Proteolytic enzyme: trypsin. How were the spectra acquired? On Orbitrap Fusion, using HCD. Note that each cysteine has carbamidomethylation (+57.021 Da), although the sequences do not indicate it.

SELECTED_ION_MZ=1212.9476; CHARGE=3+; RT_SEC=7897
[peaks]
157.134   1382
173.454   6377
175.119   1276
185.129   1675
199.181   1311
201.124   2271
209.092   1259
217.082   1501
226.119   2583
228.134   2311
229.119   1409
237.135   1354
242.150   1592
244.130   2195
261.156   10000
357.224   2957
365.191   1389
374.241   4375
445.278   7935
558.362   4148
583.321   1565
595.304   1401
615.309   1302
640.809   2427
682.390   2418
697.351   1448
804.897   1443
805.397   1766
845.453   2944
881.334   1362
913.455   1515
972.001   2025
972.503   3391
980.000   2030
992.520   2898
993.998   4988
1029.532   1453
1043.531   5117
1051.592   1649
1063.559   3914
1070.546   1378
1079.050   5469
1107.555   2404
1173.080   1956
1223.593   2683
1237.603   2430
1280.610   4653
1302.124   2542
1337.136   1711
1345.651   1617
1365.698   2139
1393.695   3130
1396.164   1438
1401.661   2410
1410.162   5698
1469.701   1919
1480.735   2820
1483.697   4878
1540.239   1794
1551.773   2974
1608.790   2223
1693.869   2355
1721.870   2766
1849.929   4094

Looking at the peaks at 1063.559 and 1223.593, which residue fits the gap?
Peak-to-peak difference 160.034; matches cysteine (C) with carbamidomethylation, residue mass 160.031.

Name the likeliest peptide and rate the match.
1. TVRPEVYFACGISGAIQHVAGMEESEFIIAINK | confident

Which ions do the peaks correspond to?
m/z 157.134: int. AI-CO
m/z 185.129: int. AI
m/z 201.124: b2
m/z 217.082: int. ES
m/z 228.134: int. IN
m/z 229.119: int. EV
m/z 237.135: int. HV
m/z 242.150: int. IQ
m/z 244.130: y2-NH3
m/z 261.156: y2
m/z 357.224: b3
m/z 365.191: int. QHV
m/z 374.241: y3
m/z 445.278: y4
m/z 558.362: y5
m/z 583.321: b5
m/z 640.809: b11 2+
m/z 682.390: b6
m/z 697.351: b12 2+
m/z 804.897: b15 2+
m/z 805.397: b15 2+ 13C
m/z 845.453: b7
m/z 992.520: b8
m/z 993.998: b18 2+
m/z 1043.531: b19 2+
m/z 1063.559: b9
m/z 1070.546: b20-NH3 2+
m/z 1079.050: b20 2+
m/z 1107.555: b21 2+
m/z 1173.080: b22 2+
m/z 1223.593: b10
m/z 1237.603: b23 2+
m/z 1280.610: b11
m/z 1302.124: b24 2+
m/z 1337.136: b25-NH3 2+
m/z 1345.651: b25 2+
m/z 1365.698: a12
m/z 1393.695: b12
m/z 1401.661: b26-NH3 2+
m/z 1410.162: b26 2+
m/z 1469.701: y27-NH3 2+
m/z 1480.735: b13
m/z 1483.697: b27 2+
m/z 1540.239: b28 2+
m/z 1551.773: y14
m/z 1608.790: b15
m/z 1693.869: a16
m/z 1721.870: b16
m/z 1849.929: b17